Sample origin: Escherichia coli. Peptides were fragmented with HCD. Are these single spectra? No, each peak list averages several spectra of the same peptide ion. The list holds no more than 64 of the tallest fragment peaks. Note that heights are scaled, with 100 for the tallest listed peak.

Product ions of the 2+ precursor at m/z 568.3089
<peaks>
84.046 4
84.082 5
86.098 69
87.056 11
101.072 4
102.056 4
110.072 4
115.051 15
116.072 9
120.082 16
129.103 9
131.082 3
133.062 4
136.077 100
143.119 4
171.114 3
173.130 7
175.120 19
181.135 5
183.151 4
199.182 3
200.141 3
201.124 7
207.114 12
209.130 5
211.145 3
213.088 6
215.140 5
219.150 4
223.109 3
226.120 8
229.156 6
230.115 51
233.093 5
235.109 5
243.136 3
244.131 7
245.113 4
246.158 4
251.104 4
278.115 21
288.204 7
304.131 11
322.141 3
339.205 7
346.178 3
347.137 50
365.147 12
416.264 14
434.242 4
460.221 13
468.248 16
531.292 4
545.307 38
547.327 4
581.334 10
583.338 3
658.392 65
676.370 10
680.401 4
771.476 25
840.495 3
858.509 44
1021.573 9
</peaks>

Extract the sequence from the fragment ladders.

The precursor appears at m/z 568.3089 with charge 2+; its neutral mass is 1134.603 Da.

From a start of water plus a proton (19.018), the y ions read from the C-terminal end:
y1 175.120: +156.102 = R
y2 288.204: +113.084 = L/I
y3 416.264: +128.060 = Q
y4 545.307: +129.043 = E
y5 658.392: +113.085 = L/I
y6 771.476: +113.084 = L/I
y7 858.509: +87.033 = S
y8 1021.573: +163.064 = Y
Last y -> MH+ (whole peptide): 114.04 = perhaps N, or G + G

b series, read from the N-terminus, beginning at a proton (1.007):
b(n) 115.051: +114.044 = perhaps N, or G + G
b(n) 278.115: +163.064 = Y
b(n) 365.147: +87.032 = S

These steps get as far as (114.044 Da)YSLLEQLR, leaving the gaps open. I and L are not distinguished.

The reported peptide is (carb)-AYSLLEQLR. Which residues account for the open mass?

Gap 114.044 -> (carb)-A (114.043)
Total: 1134.603 Da calculated, 1134.603 Da from the precursor.

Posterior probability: 0.99
Peak labels: imm E-H2O = 84.05; imm L/I = 86.10; a1+ = 87.06; imm Q = 101.07; imm E = 102.06; b1+ = 115.05; imm Y = 136.08; SL-CO internal = 173.13; y1+ = 175.12; SL internal = 201.12; LE-CO internal = 215.14; YS-CO internal = 223.11; YS-H2O internal = 233.09; LE internal = 243.14; YS internal = 251.10; b2+ = 278.12; y2+ = 288.20; b3-H2O+ = 347.14; b3+ = 365.15; y3+ = 416.26; b4-H2O+ = 460.22; y4+ = 545.31; y5+ = 658.39; y6+ = 771.48; y7-H2O+ = 840.50; y7+ = 858.51; y8+ = 1021.57